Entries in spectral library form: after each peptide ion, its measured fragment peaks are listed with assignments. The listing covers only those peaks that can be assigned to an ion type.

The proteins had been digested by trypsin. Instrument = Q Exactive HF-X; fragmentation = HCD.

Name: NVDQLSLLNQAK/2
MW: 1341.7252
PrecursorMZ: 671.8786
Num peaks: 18
129.1041 22 y1-H2O
130.0883 7 y1-NH3
147.1152 17 y1
186.1263 100 a2
214.1216 50 b2
218.1533 7 y2
244.0959 15 DQ internal
329.1492 11 b3
457.2089 12 b4
460.2585 22 y4
570.2960 7 b5
573.3425 21 y5
686.4319 15 y6
773.4625 52 y7
886.5477 29 y8
997.5815 10 y9-NH3
1014.6080 12 y9
1129.6360 49 y10
Probability: 99%

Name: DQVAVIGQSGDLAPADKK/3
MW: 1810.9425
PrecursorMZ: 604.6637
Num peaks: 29
129.1041 23 y1-H2O
143.1199 8 VA-CO internal
147.1149 9 y1
157.1356 9 LA-CO internal
171.1151 18 VA internal
185.1310 6 LA internal
186.0899 7 GQ internal
216.1007 7 a2
226.0851 10 b2-H2O
227.0689 17 b2-NH3
240.1372 13 APA internal
244.0960 100 b2
270.1843 15 VAV internal
275.2115 15 y2
299.1757 6 QVA internal
343.1655 22 b3
412.2252 7 PADK internal
414.2035 13 b4
513.2745 6 b5
558.3329 40 y5
593.8149 20 y12++
629.3756 12 y6
650.3572 30 y13++
699.8919 13 y14++
735.4115 21 y15++
784.9464 12 y16++
914.5060 12 y9
1001.5387 20 y10
1186.6189 18 y12
Probability: 99%